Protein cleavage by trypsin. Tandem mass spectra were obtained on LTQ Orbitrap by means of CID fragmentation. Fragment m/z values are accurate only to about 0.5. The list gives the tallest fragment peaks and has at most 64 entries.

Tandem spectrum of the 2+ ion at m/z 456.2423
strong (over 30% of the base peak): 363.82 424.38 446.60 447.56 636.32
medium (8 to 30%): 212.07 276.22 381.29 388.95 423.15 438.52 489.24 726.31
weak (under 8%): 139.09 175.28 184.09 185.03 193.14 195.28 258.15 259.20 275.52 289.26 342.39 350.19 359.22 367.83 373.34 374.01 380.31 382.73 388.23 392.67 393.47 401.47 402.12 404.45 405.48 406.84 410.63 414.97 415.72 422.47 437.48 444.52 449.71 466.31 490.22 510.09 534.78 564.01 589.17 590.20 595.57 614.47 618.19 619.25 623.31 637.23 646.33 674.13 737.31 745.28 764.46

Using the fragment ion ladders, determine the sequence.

Converting the precursor at m/z 456.2423 (2+) to neutral mass gives 910.470 Da.

Start at 19.018 (water plus a proton) and follow the y series from the C-terminus:
y1 175.28: +156.26 = R
y2 289.26: +113.98 = N
y3 402.12: +112.86 = L/I
y4 489.24: +87.12 = S
y5 636.32: +147.08 = F
y6 764.46: +128.14 = K/Q
The whole peptide (MH+) lies 147.02 above the last y ion, matching tentatively F, or M(+15.99)

Stepping through the b ions from the N-terminus, beginning from a proton (1.007):
b2 276.22: +275.21 = possibly C(+57.02) + D, or F + K/Q, or K/Q + M(+15.99) (order not shown)
b3 423.15: +146.93 = F
b4 510.09: +86.94 = S
b5 623.31: +113.22 = L/I
b6 737.31: +114.00 = N
What remains between the final b ion and the whole peptide (MH+, less water)? 156.16 = R

From these steps alone: [147.02 Da](K/Q)FSLNR. L stands for leucine or isoleucine, which have the same mass.

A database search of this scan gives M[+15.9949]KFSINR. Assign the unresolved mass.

147.02: M[+15.9949], 147.035 by calculation
The peptide's calculated mass is 910.469 Da.

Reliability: 99%
Fragment assignments:
* 175.28 = y1
* 289.26 = y2
* 402.12 = y3
* 489.24 = y4
* 636.32 = y5
* 764.46 = y6
* 276.22 = b2
* 423.15 = b3
* 510.09 = b4
* 623.31 = b5
* 737.31 = b6
* 258.15 = b2-H2O
* 490.22 = y4 isotope
* 637.23 = y5 isotope